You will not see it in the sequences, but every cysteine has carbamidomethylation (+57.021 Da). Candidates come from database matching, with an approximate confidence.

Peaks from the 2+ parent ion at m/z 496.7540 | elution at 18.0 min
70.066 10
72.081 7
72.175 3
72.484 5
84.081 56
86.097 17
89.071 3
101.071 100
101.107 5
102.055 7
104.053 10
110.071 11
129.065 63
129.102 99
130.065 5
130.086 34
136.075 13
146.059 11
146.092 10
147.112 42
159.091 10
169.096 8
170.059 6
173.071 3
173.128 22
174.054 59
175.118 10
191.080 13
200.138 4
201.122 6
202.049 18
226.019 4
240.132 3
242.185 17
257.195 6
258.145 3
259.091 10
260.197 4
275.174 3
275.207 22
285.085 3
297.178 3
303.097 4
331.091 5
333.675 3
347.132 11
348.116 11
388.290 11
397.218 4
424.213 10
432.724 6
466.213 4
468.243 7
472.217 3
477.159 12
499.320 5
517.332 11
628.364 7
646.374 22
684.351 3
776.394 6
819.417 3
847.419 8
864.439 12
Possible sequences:
1. AM(ox)EQELKK - very high
Chemical formula: C41H73N11O15S | Calculated monoisotopic mass: 991.5008 Da | Precursor mass error: -7.4 ppm | Share of listed intensity explained: 47% | Cleavages seen: 4 of 7 | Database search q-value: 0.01 | From protein: Negative regulator of genetic competence ClpC/MecB (clpC, A0A0K2GD33) | Location: 412-419 | Neutral mass: 991.493 Da | Order taken from the database: A1-Q4
Interpreted peaks: 84.081 = K-NH3 immonium | 86.097 = L/I immonium | 101.071 = Q immonium | 101.107 = K immonium | 102.055 = E immonium | 104.053 = M immonium | 129.102 = y1-H2O+ | 130.086 = y1-NH3+ | 147.112 = y1+ | 257.195 = y2-H2O+ | 275.207 = y2+ | 388.290 = y3+ | 499.320 = y4-H2O+ | 517.332 = y4+ | 628.364 = y5-NH3+

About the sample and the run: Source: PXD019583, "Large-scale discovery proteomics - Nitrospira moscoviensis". Species of origin: Nitrospira moscoviensis. Experimental condition: run type: fraction series; strain: M-1; genome: NZ_CP011801.1; material: cells; medium: NOB mineral salts medium with nitrite; setting: membrane bioreactor, steady state; extract: soluble protein fraction, high pH reversed-phase fractionated; fraction: high pH fraction 3. Digestion enzyme: trypsin. The instrument was Q Exactive.